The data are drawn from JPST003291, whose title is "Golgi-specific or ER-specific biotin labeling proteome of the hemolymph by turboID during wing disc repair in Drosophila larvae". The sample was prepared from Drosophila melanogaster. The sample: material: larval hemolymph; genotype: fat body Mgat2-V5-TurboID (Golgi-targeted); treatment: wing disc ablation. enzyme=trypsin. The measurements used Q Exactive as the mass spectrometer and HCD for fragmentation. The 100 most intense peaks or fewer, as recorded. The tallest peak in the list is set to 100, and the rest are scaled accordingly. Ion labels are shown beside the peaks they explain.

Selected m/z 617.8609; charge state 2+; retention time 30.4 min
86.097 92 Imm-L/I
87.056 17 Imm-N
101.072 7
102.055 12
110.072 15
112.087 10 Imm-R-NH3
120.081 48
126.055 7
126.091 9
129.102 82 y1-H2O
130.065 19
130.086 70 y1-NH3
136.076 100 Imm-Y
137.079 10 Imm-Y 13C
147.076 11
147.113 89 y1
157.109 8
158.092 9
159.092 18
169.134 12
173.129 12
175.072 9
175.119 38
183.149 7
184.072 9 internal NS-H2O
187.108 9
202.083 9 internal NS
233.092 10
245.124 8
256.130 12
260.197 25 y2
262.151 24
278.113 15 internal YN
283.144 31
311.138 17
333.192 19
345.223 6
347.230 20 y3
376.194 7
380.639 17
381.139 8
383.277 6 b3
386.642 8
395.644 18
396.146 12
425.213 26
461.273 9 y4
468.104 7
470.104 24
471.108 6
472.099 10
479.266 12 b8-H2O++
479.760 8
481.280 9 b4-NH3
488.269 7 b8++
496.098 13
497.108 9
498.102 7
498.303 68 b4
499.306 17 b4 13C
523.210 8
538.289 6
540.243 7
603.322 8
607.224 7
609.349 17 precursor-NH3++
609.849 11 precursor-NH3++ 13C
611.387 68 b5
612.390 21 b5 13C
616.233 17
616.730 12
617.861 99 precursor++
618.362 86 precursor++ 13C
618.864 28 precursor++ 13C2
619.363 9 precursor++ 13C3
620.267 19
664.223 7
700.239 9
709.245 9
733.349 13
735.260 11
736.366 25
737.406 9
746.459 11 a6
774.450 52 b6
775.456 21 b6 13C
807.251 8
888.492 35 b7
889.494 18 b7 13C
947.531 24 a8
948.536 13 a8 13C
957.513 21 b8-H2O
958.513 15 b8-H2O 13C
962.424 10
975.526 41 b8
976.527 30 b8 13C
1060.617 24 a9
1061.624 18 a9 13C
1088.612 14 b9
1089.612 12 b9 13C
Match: RILDIYNSLK 99%
Theoretical neutral mass: 1233.7081 Da; Precursor mass error: -0.7 ppm; Backbone bonds with an ion: 7 of 9; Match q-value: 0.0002; Neutral mass: 1233.707 Da; Order taken from the database: R1-L3